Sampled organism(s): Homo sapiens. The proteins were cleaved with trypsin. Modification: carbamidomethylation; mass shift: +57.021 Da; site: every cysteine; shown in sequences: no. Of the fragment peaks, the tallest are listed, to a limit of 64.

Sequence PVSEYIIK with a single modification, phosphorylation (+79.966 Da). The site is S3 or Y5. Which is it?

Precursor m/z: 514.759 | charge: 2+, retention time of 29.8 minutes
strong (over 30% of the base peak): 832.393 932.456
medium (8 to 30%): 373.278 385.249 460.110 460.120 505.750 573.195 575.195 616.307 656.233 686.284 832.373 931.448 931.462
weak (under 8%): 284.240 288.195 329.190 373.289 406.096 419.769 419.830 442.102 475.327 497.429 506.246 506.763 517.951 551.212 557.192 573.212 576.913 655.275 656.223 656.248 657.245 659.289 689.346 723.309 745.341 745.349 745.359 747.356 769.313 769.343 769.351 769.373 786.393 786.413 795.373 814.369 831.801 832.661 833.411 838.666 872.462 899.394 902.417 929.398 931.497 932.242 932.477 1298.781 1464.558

With the modification at Y5, the peptide reads PVSEY(ph)IIK. The ion evidence from y4 at 616.307 and y5 at 745.349 matches a modified Y5 and not a modification on S3.

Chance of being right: 99%
Fragment annotation: y6 (832.373), y7 (931.448), internal SEY(ph)I (573.195), b5 (656.233), internal SEY(ph) (460.110), y3 (373.278), y4 (616.307), parent-H2O++ (505.750), y6-H2O (814.369), y5 (745.349), b6 (769.313), internal SEY(ph)-H2O (442.102), parent-NH3++ (506.246)